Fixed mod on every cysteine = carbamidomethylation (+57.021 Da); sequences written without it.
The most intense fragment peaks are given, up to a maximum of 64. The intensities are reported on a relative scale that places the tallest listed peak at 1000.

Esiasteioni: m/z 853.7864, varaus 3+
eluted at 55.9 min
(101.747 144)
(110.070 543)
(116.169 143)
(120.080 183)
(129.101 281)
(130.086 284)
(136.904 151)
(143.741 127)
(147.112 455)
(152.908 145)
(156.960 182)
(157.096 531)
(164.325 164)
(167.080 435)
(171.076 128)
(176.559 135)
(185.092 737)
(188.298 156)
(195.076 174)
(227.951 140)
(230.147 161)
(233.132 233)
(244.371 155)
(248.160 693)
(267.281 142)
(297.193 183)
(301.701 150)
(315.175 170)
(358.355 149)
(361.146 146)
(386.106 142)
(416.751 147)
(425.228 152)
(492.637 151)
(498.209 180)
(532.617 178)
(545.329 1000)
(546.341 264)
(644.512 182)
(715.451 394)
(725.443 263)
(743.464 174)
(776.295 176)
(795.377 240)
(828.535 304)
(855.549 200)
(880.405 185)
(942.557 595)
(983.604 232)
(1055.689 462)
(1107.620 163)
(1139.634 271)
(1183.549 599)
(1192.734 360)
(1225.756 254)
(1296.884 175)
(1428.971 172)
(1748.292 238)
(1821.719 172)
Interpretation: PSPPNGCGSPLFGVHLNIGIPSLTK (prob. 0.90)
Modified residues: only the fixed ones | Chemical formula: C115H183N31O33S | Theoretical neutral mass: 2558.3315 Da | Error: +2.3 ppm | Backbone bonds with an ion: 5 of 24 | Source protein: Group XIIA secretory phospholipase A2 (PLA2G12A, Q9BZM1) | Protein positions: 81-105 | Precursor neutral mass: 2558.337 Da | Stretches of unproven order: P1-S2, P3-L16, N17-I20, P21-L23
Explained peaks:
y1	147.112
y2	248.160
y5	545.329
y9	942.557
b2	185.092
y1-H2O	129.101
y1-NH3	130.086
y2-H2O	230.147
b2-H2O	167.080
a2	157.096
H immonium	110.070
F immonium	120.080

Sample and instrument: Organism of origin: Homo sapiens. Digestion: trypsin. The technique used to fragment the peptides was HCD.